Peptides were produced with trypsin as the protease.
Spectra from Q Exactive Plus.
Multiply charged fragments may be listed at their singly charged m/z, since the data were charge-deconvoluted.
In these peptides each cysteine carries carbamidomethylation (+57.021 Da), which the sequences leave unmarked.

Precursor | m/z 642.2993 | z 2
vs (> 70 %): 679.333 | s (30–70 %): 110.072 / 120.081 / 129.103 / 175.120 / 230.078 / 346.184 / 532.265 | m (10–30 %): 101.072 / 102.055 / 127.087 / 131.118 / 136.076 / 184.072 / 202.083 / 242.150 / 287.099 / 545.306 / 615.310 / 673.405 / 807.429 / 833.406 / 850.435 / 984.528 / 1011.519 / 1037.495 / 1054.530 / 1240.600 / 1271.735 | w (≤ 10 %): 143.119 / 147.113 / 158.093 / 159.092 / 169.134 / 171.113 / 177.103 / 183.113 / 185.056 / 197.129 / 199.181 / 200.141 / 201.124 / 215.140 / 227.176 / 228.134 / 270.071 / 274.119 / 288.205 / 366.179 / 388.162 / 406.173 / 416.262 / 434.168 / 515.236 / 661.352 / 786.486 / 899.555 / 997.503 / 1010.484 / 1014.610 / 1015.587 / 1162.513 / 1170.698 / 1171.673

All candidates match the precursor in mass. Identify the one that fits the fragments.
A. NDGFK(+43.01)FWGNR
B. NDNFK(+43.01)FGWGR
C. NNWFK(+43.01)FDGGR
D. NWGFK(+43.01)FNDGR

Chosen: A (NDGFK(+43.01)FWGNR).

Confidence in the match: fairly high
Identified fragments:
| m/z | ion |
|---|---|
| 175.120 | y1 |
| 346.184 | y3 |
| 532.265 | y4 |
| 679.333 | y5 |
| 850.435 | y6 |
| 997.503 | y7 |
| 1054.530 | y8 |
| 230.078 | b2 |
| 287.099 | b3 |
| 434.168 | b4 |
| 158.093 | y1-NH3 |
| 515.236 | y4-NH3 |
| 833.406 | y6-NH3 |
| 1037.495 | y8-NH3 |
| 270.071 | b3-NH3 |
| 202.083 | a2 |
| 406.173 | a4 |
| 120.081 | immonium F |
| 159.092 | immonium W |